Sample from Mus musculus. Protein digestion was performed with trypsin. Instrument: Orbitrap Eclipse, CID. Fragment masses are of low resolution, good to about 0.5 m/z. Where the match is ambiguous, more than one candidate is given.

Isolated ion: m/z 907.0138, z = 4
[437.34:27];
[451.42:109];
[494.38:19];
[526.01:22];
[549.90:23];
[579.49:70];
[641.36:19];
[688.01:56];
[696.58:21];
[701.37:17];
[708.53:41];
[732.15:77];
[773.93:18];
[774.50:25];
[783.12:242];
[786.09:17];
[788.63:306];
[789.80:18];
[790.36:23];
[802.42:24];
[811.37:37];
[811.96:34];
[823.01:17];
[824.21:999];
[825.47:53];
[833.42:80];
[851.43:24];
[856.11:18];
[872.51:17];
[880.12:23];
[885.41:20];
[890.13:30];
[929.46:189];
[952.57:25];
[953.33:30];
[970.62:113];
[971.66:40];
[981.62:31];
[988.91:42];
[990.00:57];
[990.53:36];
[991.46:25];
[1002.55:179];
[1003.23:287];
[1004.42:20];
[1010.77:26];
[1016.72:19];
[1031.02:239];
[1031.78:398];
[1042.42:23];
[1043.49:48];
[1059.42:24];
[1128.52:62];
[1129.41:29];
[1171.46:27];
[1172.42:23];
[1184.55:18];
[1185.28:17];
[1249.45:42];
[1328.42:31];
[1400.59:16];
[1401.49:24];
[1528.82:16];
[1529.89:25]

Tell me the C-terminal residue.
Lysine, written K.

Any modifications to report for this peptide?
Yes, list a TMTpro tag on the N-terminus, a TMTpro tag on K1 and a TMTpro tag on K25.

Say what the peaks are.
451.42 = y1 +K(+304.21); 579.49 = y2 +Q; 708.53 = y3 +E; 970.62 = y5 +FD; 783.12 = y11++; 696.58 = b7++; 732.15 = b8++ +A; 788.63 = b9++ +L; 824.21 = b10++ +A; 929.46 = b12++ +PL; 1002.55 = b13++ +F; 1031.02 = b14++ +G; 1249.45 = b18++; 1328.42 = b20++ +SA; 952.57 = y5-H2O; 971.66 = y5 M+1

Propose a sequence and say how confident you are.
1. (+304.21)-K(+304.21)PLDDTLALAPLFGPPLESAFDEQK(+304.21): 99%

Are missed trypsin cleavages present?
None present.

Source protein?
SH3-containing GRB2-like protein 3-interacting protein 1 (Sgip1, Q8VD37), residues 189 to 213.

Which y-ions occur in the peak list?
y1, y2, y3, y5 and y11.

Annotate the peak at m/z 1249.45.
At m/z 1249.45 the ion is b18++, which denotes the first 18 residues (KPLDDTLALAPLFGPPLE), charge 2+.